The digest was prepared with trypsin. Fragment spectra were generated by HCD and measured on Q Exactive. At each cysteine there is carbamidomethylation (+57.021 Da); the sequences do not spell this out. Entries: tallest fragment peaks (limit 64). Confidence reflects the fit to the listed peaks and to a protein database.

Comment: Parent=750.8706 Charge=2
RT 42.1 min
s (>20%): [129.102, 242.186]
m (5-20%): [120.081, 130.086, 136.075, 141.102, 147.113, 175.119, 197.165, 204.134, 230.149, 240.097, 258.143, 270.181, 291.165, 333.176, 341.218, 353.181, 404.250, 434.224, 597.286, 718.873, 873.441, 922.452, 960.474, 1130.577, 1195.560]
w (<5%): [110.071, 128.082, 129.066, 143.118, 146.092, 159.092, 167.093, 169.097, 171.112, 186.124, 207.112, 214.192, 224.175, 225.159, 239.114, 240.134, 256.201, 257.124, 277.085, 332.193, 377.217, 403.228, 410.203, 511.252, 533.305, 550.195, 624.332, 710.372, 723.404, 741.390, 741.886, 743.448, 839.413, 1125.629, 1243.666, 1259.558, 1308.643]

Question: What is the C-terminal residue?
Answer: Lysine, symbol K.

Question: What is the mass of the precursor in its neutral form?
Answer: 1499.727 Da, obtained as 2 × (m/z − 1.00728).

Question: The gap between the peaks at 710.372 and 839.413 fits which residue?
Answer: For a gap of 129.041, the match is glutamate (E), with residue mass 129.043.

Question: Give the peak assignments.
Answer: 129.102 y1-H2O; 242.186 b2; 130.086 y1-NH3; 1195.560 y10-CH4SO; 147.113 y1; 597.286 y5; 136.075 immonium Y; 434.224 y4; 333.176 y3; 922.452 y8-CH4SO; 258.143 y2-H2O; 718.873 prec-CH4SO^2+; 1259.558 y10; 839.413 y7; 710.372 y6; 159.092 immonium W; 550.195 int. SWM[+15.9949]E; 224.175 b2-H2O; 214.192 a2; 1308.643 y11-CH4SO; 225.159 b2-NH3

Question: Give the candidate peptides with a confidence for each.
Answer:
1. KISWM[+15.9949]EIYTGEK | 0.99
Probable co-eluting peptide: QQLGLSPQDSLGTR [z=2] - 175.119 y1; 257.124 b2; 533.305 y5; 873.441 y8; 960.474 y9; 1130.577 y11; 1243.666 y12